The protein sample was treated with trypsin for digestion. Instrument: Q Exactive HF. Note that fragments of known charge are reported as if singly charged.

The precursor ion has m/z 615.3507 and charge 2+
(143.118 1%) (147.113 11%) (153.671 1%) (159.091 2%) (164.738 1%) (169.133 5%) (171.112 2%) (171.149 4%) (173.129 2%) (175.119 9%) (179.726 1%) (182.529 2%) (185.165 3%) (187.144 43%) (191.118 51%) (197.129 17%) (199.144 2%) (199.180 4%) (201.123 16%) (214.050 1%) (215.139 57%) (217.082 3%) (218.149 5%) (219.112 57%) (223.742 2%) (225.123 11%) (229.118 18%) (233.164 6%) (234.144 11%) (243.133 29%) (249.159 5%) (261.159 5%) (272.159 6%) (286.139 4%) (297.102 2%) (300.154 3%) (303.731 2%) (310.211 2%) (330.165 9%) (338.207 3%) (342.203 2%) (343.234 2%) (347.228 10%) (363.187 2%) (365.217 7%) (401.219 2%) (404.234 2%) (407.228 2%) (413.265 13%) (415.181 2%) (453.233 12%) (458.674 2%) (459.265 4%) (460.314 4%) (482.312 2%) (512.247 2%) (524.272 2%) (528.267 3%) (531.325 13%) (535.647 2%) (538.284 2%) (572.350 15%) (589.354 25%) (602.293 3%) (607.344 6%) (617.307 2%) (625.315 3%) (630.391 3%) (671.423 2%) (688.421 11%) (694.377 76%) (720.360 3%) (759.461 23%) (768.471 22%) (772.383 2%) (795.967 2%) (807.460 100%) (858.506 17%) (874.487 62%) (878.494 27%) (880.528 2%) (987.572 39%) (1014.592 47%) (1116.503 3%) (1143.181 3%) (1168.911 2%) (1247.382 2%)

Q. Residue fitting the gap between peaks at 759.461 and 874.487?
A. A gap of 115.026 fits aspartate (D), residue mass 115.027.

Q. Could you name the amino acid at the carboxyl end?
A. Residue: lysine (K).

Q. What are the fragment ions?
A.
mz,ion
874.49,y8
215.14,a2
987.57,y9
243.13,b2
589.35,y5
759.46,y7
453.23,b4-H2O
147.11,y1
688.42,y6
225.12,b2-H2O
234.14,y2
347.23,y3
460.31,y4
286.14,int. DAV
300.15,int. LDA
338.21,b3-H2O
524.27,b5-H2O
342.20,int. LLD
415.18,int. DAVE

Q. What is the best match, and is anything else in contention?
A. ELLDAVEILSK
Confidence in the match: firm, 99%